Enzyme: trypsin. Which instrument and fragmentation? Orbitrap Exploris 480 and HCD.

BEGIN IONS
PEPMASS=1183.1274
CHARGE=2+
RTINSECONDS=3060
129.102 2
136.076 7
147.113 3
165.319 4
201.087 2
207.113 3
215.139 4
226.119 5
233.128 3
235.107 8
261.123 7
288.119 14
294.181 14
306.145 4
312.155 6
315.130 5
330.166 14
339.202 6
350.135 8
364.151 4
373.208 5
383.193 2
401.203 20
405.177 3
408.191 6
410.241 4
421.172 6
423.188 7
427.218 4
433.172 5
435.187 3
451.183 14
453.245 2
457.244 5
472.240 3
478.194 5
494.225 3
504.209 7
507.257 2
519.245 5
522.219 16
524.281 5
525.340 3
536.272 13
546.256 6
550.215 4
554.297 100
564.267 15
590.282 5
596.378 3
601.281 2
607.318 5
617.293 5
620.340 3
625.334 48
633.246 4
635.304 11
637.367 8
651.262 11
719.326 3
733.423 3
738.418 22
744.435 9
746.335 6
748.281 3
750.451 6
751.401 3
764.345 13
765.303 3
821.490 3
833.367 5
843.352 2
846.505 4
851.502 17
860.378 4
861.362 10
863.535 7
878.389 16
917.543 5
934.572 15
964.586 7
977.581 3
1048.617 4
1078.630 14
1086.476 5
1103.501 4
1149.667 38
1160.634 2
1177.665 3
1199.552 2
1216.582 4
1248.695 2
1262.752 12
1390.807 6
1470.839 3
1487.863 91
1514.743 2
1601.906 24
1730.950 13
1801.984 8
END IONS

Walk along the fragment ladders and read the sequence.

The uncharged mass of the precursor at m/z 1183.1274 (2+) is 2364.240 Da.

Here is the y series, read from the C-terminus and starting from water plus a proton (19.018):
y1 147.113: +128.095 = K
y2 294.181: +147.068 = F
y3 457.244: +163.063 = Y
y4 554.297: +97.053 = P
y5 625.334: +71.037 = A
y6 738.418: +113.084 = L/I
y7 851.502: +113.084 = L/I
y8 964.586: +113.084 = L/I
y9 1078.630: +114.044 = N
y10 1149.667: +71.037 = A
y11 1262.752: +113.085 = L/I
y12 1390.807: +128.055 = Q
y13 1487.863: +97.056 = P
y14 1601.906: +114.043 = N
y15 1730.950: +129.044 = E
y16 1801.984: +71.034 = A
Final y -> MH+: 563.26 = a gap of unknown composition

The b ions, taken from the N-terminus, build up from a proton (1.007):
b2 215.139: +214.132 = tentatively L/I + T, order unknown
b3 330.166: +115.027 = D
b4 401.203: +71.037 = A
b5 564.267: +163.064 = Y
b6 635.304: +71.037 = A
b7 764.345: +129.041 = E
b8 878.389: +114.044 = N
b10 1103.501: +225.112 = tentatively P + Q, order unknown
b11 1216.582: +113.081 = L/I
b ion 1514.743: +298.161 = a gap of unknown composition

Result: <214.132>DAYAENPQLANLLLAPYFK, incomplete where a mass is shown. Each L may be isoleucine.

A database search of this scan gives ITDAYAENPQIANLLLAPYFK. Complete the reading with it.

- IT: calculated 214.132, observed 214.132
The whole peptide comes to 2364.237 Da, against 2364.240 measured.

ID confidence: near certain, 99%
Annotated peaks: 147.113 is y1, 294.181 is y2, 457.244 is y3, 554.297 is y4, 625.334 is y5, 738.418 is y6, 851.502 is y7, 964.586 is y8, 1078.630 is y9, 1149.667 is y10, 1262.752 is y11, 1390.807 is y12, 1487.863 is y13, 744.435 is y13++, 1601.906 is y14, 1730.950 is y15, 1801.984 is y16, 215.139 is b2, 330.166 is b3, 401.203 is b4, 564.267 is b5, 635.304 is b6, 764.345 is b7, 878.389 is b8, 1103.501 is b10, 1216.582 is b11, 1514.743 is b14, 129.102 is y1-H2O, 1470.839 is y13-NH3, 312.155 is b3-H2O, 383.193 is b4-H2O, 546.256 is b5-H2O, 617.293 is b6-H2O, 746.335 is b7-H2O, 860.378 is b8-H2O, 861.362 is b8-NH3, 1086.476 is b10-NH3, 1199.552 is b11-NH3, 373.208 is a4, 536.272 is a5, 201.087 is int. AE, 207.113 is int. AY-CO, 226.119 is int. PQ, 233.128 is int. PY-CO, 235.107 is int. AY, 261.123 is int. PY, 288.119 is int. TDA, 306.145 is int. AYA, 315.130 is int. AEN, 339.202 is int. PQI, 350.135 is int. DAY, 364.151 is int. YAE, 408.191 is int. PYF, 410.241 is int. PQIA, 421.172 is int. DAYA, 435.187 is int. AYAE, 451.183 is int. TDAY, 453.245 is int. NPQI, 478.194 is int. YAEN, 524.281 is int. PQIAN, 637.367 is int. PQIANL, 136.076 is immonium Y